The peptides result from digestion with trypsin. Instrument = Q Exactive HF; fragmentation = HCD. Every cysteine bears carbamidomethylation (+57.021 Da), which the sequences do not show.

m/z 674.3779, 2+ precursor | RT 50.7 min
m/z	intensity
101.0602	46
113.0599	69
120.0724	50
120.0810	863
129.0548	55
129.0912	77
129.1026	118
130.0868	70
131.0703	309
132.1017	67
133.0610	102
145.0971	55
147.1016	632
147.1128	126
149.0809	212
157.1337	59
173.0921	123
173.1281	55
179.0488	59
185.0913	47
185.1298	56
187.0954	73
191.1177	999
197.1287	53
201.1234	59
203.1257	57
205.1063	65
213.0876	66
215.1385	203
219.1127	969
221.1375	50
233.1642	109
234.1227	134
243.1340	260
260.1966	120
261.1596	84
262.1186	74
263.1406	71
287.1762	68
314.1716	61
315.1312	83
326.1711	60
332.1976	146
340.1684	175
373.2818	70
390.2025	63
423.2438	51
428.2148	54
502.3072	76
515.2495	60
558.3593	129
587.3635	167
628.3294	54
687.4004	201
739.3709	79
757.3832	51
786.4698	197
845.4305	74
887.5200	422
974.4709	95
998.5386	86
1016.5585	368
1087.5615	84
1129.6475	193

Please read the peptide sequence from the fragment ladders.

For precursor m/z 674.3779 and charge 2+: neutral mass 1346.741 Da.

y ions read from the C-terminal end; the starting point is water plus a proton (19.018):
y1 147.1128: +128.0950 = K
y2 260.1966: +113.0838 = L/I
y3 373.2818: +113.0852 = L/I
y5 558.3593: +185.0775 = maybe A + N, or G + Q; order not shown
y6 687.4004: +129.0411 = E
y7 786.4698: +99.0694 = V
y8 887.5200: +101.0502 = T
y9 1016.5585: +129.0385 = E
y10 1129.6475: +113.0890 = L/I
How far from the last y ion to MH+? 218.10 = maybe A + F; order not shown

In the b series, reading runs from the N-terminus and begins at a proton (1.007):
b2 219.1127: +218.1054 = maybe A + F; order not shown
b3 332.1976: +113.0849 = L/I

Partial sequence: {218.1054}LETVE{185.0775}LLK. L = Leu or Ile.

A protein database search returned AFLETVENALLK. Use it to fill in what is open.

218.1054 = AF (calculated 218.106)
185.0775 = NA (calculated 185.080)
The peptide's calculated mass is 1346.745 Da.

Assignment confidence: 99%
Fragment ions: y1 147.11 | y2 260.20 | y3 373.28 | y5 558.36 | y6 687.40 | y7 786.47 | y8 887.52 | y9 1016.56 | y10 1129.65 | b2 219.11 | b3 332.20 | y1-H2O 129.10 | y1-NH3 130.09 | y9-H2O 998.54 | a2 191.12 | int. AL-CO 157.13 | int. TV-CO 173.13 | int. AL 185.13 | int. TV 201.12 | int. LE-CO 215.14 | int. FL-CO 233.16 | int. LE 243.13 | int. FL 261.16 | int. ENA 315.13 | int. FLE 390.20 | int. ENAL 428.21 | immonium F 120.08